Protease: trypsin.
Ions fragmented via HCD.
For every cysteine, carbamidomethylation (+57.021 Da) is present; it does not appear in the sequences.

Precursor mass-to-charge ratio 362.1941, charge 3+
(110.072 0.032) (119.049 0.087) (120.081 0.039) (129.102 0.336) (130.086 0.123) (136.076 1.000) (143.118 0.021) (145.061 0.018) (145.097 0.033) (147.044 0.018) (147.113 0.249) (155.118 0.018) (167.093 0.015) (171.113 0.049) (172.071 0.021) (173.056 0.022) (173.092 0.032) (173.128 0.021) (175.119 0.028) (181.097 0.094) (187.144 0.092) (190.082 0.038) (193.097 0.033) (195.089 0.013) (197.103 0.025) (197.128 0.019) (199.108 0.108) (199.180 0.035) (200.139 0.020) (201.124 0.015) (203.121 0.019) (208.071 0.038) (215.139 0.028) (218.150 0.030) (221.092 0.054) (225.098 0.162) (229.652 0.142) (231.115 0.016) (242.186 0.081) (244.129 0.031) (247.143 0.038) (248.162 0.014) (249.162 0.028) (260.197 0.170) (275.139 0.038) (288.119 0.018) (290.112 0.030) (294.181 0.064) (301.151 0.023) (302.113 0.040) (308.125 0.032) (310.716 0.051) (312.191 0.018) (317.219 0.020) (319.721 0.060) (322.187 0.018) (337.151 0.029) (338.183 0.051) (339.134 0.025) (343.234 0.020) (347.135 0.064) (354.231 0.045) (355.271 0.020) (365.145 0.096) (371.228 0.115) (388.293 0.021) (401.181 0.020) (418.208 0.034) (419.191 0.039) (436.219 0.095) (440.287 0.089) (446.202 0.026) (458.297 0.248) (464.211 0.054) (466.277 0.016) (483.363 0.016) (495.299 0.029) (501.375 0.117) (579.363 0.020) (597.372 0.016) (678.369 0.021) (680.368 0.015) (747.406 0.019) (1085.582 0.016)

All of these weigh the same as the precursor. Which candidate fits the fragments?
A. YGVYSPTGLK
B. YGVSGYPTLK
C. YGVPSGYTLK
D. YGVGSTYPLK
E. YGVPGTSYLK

B
The counts of b and y ions that match are 4 for A, 6 for B, 3 for C, 4 for D and 3 for E.

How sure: 0.99
Ion assignments: y1-H2O (129.102), y1-NH3 (130.086), imm. Y (136.076), SG internal (145.061), y1 (147.113), PT-CO internal (171.113), PT-H2O internal (181.097), TL-CO internal (187.144), a2 (193.097), TL-H2O internal (197.128), PT internal (199.108), TL internal (215.139), b2 (221.092), y4++ (229.652), y2-H2O (242.186), GVS internal (244.129), y2 (260.197), SGY-H2O internal (290.112), PTL-H2O internal (294.181), GVSG internal (301.151), SGY internal (308.125), PTL internal (312.191), y3-H2O (343.234), GYPT internal (419.191), a5 (436.219), y4-H2O (440.287), b5-H2O (446.202), y4 (458.297), b5 (464.211), y7-H2O (747.406)